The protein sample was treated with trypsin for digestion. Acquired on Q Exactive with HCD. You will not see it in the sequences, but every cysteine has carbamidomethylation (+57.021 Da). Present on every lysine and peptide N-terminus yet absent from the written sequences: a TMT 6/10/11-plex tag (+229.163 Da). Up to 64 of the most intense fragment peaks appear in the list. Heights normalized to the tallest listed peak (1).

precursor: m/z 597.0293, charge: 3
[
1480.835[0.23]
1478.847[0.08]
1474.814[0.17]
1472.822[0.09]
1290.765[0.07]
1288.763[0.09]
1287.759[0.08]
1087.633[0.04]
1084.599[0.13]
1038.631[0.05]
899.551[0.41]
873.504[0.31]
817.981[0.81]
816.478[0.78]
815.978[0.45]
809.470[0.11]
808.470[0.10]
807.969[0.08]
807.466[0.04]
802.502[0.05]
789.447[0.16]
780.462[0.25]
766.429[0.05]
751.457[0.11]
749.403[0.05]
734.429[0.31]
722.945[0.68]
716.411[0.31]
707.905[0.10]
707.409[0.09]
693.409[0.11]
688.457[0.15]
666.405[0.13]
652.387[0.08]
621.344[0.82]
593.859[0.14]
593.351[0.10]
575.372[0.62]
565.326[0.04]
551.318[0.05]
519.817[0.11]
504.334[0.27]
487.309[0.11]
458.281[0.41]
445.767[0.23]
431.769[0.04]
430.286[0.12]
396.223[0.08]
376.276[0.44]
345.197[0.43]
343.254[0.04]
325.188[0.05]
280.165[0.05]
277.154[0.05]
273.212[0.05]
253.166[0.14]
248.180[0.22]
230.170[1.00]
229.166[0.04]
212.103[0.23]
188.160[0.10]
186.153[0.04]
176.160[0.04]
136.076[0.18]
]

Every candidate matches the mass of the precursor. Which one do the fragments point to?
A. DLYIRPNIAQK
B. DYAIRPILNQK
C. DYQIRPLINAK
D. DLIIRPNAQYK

Option A.

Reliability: 99%
Assigned peaks: 230.170 tag ion; 621.344 b3; 722.945 y10²⁺; 575.372 y3; 376.276 y1; 345.197 b1; 458.281 b2; 899.551 y6; 734.429 b4; 716.411 b4-H2O; 873.504 b5-NH3; 504.334 y2; 445.767 b5²⁺; 212.103 int PN; 136.076 Imm-Y; 688.457 y4; 1084.599 b7-NH3; 666.405 y9²⁺; 430.286 a2; 487.309 y2-NH3; 519.817 y7-NH3²⁺; 593.351 a3; 707.905 b10²⁺ M+1; 707.409 b10²⁺; 396.223 int PNIA; 802.502 y5; 551.318 b7²⁺; 325.188 int PNI; 277.154 int LY; 1038.631 y7-NH3